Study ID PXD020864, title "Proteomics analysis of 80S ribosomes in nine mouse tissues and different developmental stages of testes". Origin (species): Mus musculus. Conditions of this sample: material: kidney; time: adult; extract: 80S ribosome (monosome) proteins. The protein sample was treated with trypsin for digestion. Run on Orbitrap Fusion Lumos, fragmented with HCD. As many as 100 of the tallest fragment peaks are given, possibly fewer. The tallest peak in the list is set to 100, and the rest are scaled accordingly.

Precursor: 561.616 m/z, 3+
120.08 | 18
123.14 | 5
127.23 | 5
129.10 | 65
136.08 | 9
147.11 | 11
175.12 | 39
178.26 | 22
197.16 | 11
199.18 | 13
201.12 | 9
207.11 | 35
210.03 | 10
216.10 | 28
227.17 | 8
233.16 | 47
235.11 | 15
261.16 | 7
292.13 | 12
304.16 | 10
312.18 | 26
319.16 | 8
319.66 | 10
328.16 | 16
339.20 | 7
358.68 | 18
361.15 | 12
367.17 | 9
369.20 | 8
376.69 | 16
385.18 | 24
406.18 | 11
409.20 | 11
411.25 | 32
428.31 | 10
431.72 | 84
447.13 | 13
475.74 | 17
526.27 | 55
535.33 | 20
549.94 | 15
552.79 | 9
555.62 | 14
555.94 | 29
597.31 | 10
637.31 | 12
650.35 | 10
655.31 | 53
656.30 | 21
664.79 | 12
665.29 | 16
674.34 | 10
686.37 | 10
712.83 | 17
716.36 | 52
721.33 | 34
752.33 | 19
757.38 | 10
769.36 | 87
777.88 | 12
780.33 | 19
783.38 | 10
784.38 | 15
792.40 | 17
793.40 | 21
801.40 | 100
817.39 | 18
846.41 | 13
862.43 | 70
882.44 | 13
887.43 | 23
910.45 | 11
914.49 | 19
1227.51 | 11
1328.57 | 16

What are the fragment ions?
801.40 [b7] | 769.36 [y6] | 526.27 [y4] | 655.31 [y5] | 175.12 [y1] | 721.33 [y12++] | 411.25 [y3] | 555.94 [precursor-NH3+++] | 312.18 [y2] | 385.18 [y6++] | 752.33 [y6-NH3] | 914.49 [b8] | 712.83 [y12-NH3++] | 1328.57 [y11] | 328.16 [y5++] | 784.38 [b7-NH3] | 555.62 [precursor-H2O+++] | 882.44 [y7] | 447.13 [TDDD internal] | 777.88 [y13++] | 664.79 [y11++] | 637.31 [y5-H2O] | 1227.51 [y10] | 686.37 [b6] | 783.38 [b7-H2O] | 319.16 [y5-H2O++]

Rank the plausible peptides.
{"KLLTDDDLNEDVHR": "almost certain, 99%"}

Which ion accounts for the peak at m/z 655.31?
The signal at m/z 655.31 is annotated y5: the last 5 residues (EDVHR), charge 1+.

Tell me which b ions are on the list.
b6, b7 and b8.